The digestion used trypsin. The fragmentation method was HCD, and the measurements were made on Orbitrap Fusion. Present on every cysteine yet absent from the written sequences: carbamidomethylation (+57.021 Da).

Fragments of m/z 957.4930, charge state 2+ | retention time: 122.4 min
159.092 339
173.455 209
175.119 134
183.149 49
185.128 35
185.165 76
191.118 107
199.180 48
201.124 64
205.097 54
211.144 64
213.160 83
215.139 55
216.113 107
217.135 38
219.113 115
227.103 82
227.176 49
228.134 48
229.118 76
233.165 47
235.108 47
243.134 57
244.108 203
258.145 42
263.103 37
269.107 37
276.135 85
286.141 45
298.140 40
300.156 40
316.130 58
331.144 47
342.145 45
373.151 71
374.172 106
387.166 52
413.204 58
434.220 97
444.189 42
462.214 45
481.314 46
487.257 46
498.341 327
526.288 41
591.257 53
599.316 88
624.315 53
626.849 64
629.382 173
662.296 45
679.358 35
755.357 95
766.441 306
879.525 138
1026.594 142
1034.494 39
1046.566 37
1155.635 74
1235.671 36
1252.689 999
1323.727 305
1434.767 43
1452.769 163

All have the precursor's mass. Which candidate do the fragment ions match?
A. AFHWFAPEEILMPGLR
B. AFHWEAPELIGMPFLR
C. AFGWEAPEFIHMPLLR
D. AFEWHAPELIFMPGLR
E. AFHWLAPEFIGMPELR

C; AFGWEAPEFIHMPLLR. Per candidate, the matched b and y ions number 2 for A, 2 for B, 16 for C, 2 for D and 2 for E.

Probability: 99%
Peaks accounted for: 1252.689 y10, 159.092 imm(W), 498.341 y4, 766.441 y6, 1323.727 y11, 244.108 internal GW, 629.382 y5, 1452.769 y12, 1026.594 y8, 879.525 y7, 175.119 y1, 219.113 b2, 191.118 a2, 216.113 internal GW-CO, 374.172 internal PEF, 434.220 a4, 755.357 internal PEFIHM, 276.135 b3, 227.103 internal PE, 1155.635 y9, 373.151 internal GWE, 626.849 y10++, 211.144 internal PL, 316.130 internal WE, 205.097 internal FG, 624.315 internal PEFIH, 591.257 b5, 387.166 internal WEA, 183.149 internal PL-CO, 227.176 internal LL, 199.180 internal LL-CO, 481.314 y4-NH3, 487.257 internal PEFI, 462.214 b4, 662.296 b6, 1434.767 y12-H2O, 444.189 internal GWEA, 298.140 internal EAP, 269.107 internal HM, 1235.671 y10-NH3